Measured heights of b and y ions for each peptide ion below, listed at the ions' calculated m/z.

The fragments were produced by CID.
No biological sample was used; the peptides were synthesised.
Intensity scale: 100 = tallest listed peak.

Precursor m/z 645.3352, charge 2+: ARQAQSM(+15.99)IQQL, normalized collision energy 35
228.146 Th, 3 [b2]
260.160 Th, 11 [y2]
278.154 Th, 1 [b5^2]
321.670 Th, 1 [b6^2]
356.204 Th, 3 [b3]
388.219 Th, 7 [y3]
395.187 Th, 1 [b7^2]
427.241 Th, 7 [b4]
451.729 Th, 4 [b8^2]
501.303 Th, 6 [y4]
515.759 Th, 18 [b9^2]
555.300 Th, 33 [b5]
579.788 Th, 100 [b10^2]
609.817 Th, 1 [y10^2]
642.332 Th, 1 [b6]
648.339 Th, 1 [y5]
735.371 Th, 15 [y6]
789.367 Th, 16 [b7]
863.429 Th, 3 [y7]
902.451 Th, 36 [b8]
934.466 Th, 1 [y8]
1030.510 Th, 43 [b9]
1062.525 Th, 4 [y9]
1158.568 Th, 1 [b10]

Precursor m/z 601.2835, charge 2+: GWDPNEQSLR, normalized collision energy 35
175.119 Th, 3 [y1]
244.108 Th, 31 [b2]
288.203 Th, 4 [y2]
316.672 Th, 1 [y5^2]
359.135 Th, 38 [b3]
373.693 Th, 1 [y6^2]
375.235 Th, 10 [y3]
422.220 Th, 46 [y7^2]
456.188 Th, 2 [b4]
479.733 Th, 45 [y8^2]
503.294 Th, 12 [y4]
570.231 Th, 8 [b5]
572.773 Th, 11 [y9^2]
632.336 Th, 3 [y5]
699.273 Th, 6 [b6]
746.379 Th, 2 [y6]
827.332 Th, 6 [b7]
843.432 Th, 100 [y7]
914.364 Th, 3 [b8]
958.459 Th, 54 [y8]
1027.448 Th, 5 [b9]

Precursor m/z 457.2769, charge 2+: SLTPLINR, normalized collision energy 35
175.119 Th, 1 [y1]
201.123 Th, 22 [b2]
258.169 Th, 1 [y4^2]
289.162 Th, 3 [y2]
302.171 Th, 56 [b3]
306.695 Th, 11 [y5^2]
357.219 Th, 57 [y6^2]
399.224 Th, 1 [b4]
402.246 Th, 2 [y3]
413.761 Th, 1 [y7^2]
512.308 Th, 1 [b5]
515.330 Th, 1 [y4]
612.383 Th, 100 [y5]
625.392 Th, 2 [b6]
713.430 Th, 53 [y6]
739.435 Th, 1 [b7]